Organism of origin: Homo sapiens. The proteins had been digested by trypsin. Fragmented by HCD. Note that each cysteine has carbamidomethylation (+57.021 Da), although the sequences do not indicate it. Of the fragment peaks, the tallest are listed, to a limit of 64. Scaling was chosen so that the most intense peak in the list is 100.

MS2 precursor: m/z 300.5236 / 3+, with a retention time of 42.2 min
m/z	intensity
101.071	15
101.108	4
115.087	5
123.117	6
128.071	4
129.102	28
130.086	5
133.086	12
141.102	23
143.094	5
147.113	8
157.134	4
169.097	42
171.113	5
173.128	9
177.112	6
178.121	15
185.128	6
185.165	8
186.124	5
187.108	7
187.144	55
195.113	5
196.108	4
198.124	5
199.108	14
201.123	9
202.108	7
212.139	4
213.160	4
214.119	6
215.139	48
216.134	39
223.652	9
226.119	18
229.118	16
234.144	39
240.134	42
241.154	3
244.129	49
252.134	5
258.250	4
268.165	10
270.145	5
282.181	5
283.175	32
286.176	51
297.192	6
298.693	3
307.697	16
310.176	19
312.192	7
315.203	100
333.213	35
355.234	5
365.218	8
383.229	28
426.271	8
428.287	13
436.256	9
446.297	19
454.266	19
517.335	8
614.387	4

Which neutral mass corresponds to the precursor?
898.549 Da, the result of (m/z minus 1.00728) times 3.

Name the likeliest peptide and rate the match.
TIAPALVSK
Confidence in the match: 99%

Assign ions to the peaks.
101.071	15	?
101.108	4	immonium K
115.087	5	?
123.117	6	?
128.071	4	?
129.102	28	y1-H2O
130.086	5	y1-NH3
133.086	12	?
141.102	23	internal-AP-CO
143.094	5	?
147.113	8	y1
157.134	4	internal-IA-CO
169.097	42	internal-AP
171.113	5	?
173.128	9	?
177.112	6	?
178.121	15	?
185.128	6	internal-IA
185.165	8	internal-LV-CO
186.124	5	?
187.108	7	internal-VS
187.144	55	a2
195.113	5	?
196.108	4	?
198.124	5	?
199.108	14	?
201.123	9	?
202.108	7	?
212.139	4	?
213.160	4	internal-LV
214.119	6	?
215.139	48	b2
216.134	39	y2-H2O
223.652	9	y4^2
226.119	18	?
229.118	16	?
234.144	39	y2
240.134	42	internal-APA
241.154	3	?
244.129	49	?
252.134	5	?
258.250	4	?
268.165	10	b3-H2O
270.145	5	?
282.181	5	internal-IAP
283.175	32	?
286.176	51	b3
297.192	6	?
298.693	3	y6-H2O^2
307.697	16	y6^2
310.176	19	?
312.192	7	?
315.203	100	y3-H2O
333.213	35	y3
355.234	5	a4
365.218	8	b4-H2O
383.229	28	b4
426.271	8	a5
428.287	13	y4-H2O
436.256	9	b5-H2O
446.297	19	y4
454.266	19	b5
517.335	8	y5
614.387	4	y6

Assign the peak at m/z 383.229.
Peak at m/z 383.229, assigned b4: the first 4 residues (TIAP), charge 1+.

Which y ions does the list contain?
y1, y2, y3, y4, y5 and y6.

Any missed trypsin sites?
No site was missed.